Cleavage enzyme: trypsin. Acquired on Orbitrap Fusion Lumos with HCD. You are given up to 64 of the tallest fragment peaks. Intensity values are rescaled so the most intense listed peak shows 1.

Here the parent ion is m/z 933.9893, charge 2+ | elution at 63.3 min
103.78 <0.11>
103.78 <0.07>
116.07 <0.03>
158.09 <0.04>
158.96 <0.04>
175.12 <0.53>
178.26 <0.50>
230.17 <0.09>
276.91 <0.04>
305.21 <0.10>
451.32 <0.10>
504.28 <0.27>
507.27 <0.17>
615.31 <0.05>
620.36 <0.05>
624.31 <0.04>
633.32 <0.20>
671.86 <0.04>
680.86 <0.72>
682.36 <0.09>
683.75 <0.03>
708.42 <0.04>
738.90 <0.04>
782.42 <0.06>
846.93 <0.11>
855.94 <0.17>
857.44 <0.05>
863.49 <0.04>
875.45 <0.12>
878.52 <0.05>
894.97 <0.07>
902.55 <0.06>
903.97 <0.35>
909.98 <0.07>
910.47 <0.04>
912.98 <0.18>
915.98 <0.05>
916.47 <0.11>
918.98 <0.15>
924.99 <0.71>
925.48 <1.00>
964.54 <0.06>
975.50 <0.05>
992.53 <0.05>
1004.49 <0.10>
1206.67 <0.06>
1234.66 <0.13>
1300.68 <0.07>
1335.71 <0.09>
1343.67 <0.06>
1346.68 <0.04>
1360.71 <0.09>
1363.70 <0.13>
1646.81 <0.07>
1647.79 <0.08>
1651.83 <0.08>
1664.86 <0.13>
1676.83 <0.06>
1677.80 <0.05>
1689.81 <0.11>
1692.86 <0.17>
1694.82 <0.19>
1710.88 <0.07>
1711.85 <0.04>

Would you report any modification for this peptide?
Yes. What should be reported: a TMTpro tag on the N-terminus.

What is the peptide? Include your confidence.
[+304.2071]-SDLSRELEEISER (99%)

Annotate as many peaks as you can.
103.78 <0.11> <unassigned>
103.78 <0.07> <unassigned>
116.07 <0.03> <unassigned>
158.09 <0.04> <y1-NH3+>
158.96 <0.04> <unassigned>
175.12 <0.53> <y1+>
178.26 <0.50> <unassigned>
230.17 <0.09> <unassigned>
276.91 <0.04> <unassigned>
305.21 <0.10> <cleaved tag>
451.32 <0.10> <unassigned>
504.28 <0.27> <y4+>
507.27 <0.17> <b2+>
615.31 <0.05> <y5-H2O+>
620.36 <0.05> <b3+>
624.31 <0.04> <y10++>
633.32 <0.20> <y5+>
671.86 <0.04> <y11-H2O++>
680.86 <0.72> <y11++>
682.36 <0.09> <b9++>
683.75 <0.03> <unassigned>
708.42 <0.04> <unassigned>
738.90 <0.04> <b10++>
782.42 <0.06> <b11++>
846.93 <0.11> <b12++>
855.94 <0.17> <unassigned>
857.44 <0.05> <y7-H2O+>
863.49 <0.04> <b5+>
875.45 <0.12> <y7+>
878.52 <0.05> <unassigned>
894.97 <0.07> <unassigned>
902.55 <0.06> <unassigned>
903.97 <0.35> <unassigned>
909.98 <0.07> <unassigned>
910.47 <0.04> <unassigned>
912.98 <0.18> <unassigned>
915.98 <0.05> <unassigned>
916.47 <0.11> <unassigned>
918.98 <0.15> <unassigned>
924.99 <0.71> <parent-H2O++>
925.48 <1.00> <parent-NH3++>
964.54 <0.06> <a6+>
975.50 <0.05> <b6-NH3+>
992.53 <0.05> <b6+>
1004.49 <0.10> <y8+>
1206.67 <0.06> <a8+>
1234.66 <0.13> <b8+>
1300.68 <0.07> <unassigned>
1335.71 <0.09> <a9+>
1343.67 <0.06> <y11-NH3+>
1346.68 <0.04> <b9-NH3+>
1360.71 <0.09> <y11+>
1363.70 <0.13> <b9+>
1646.81 <0.07> <unassigned>
1647.79 <0.08> <unassigned>
1651.83 <0.08> <unassigned>
1664.86 <0.13> <a12+>
1676.83 <0.06> <unassigned>
1677.80 <0.05> <unassigned>
1689.81 <0.11> <unassigned>
1692.86 <0.17> <b12+>
1694.82 <0.19> <unassigned>
1710.88 <0.07> <unassigned>
1711.85 <0.04> <unassigned>